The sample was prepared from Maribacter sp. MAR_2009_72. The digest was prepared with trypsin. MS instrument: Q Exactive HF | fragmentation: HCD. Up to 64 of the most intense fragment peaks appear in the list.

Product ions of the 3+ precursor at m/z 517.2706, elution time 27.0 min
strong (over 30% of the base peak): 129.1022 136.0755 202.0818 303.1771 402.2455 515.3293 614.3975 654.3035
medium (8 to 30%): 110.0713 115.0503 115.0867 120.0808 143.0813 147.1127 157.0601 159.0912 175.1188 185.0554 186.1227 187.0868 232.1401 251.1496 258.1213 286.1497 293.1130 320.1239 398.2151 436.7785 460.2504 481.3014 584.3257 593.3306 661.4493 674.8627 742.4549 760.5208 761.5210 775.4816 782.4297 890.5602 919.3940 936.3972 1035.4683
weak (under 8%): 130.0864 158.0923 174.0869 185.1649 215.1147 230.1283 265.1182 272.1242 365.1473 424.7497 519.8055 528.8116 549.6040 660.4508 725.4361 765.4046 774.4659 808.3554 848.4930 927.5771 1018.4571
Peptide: SNYEEGKQVIVAGR, 0.99
Modified residues: none
Theoretical neutral mass: 1548.7896 Da
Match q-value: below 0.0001
Source protein: Lysine--tRNA ligase (lysS, A0ABY0TZG1)
Measured neutral mass: 1548.790 Da
Residues whose order the peaks leave open: S1-N2, G6-K7
Interpreted peaks:
402.2455  y4
515.3293  y5
202.0818  b2
303.1771  y3
614.3975  y6
136.0755  imm(Y)
742.4549  y7
175.1188  y1
674.8627  y12 2+
186.1227  int. GK
185.0554  b2-NH3
936.3972  b8
232.1401  y2
584.3257  y11-H2O 2+
293.1130  int. YE
286.1497  y3-NH3
1035.4683  b9
593.3306  y11 2+
174.0869  a2
265.1182  int. YE-CO
158.0923  y1-NH3
519.8055  y10-H2O 2+
528.8116  y10 2+
215.1147  y2-NH3
927.5771  y9
365.1473  b3
725.4361  y7-NH3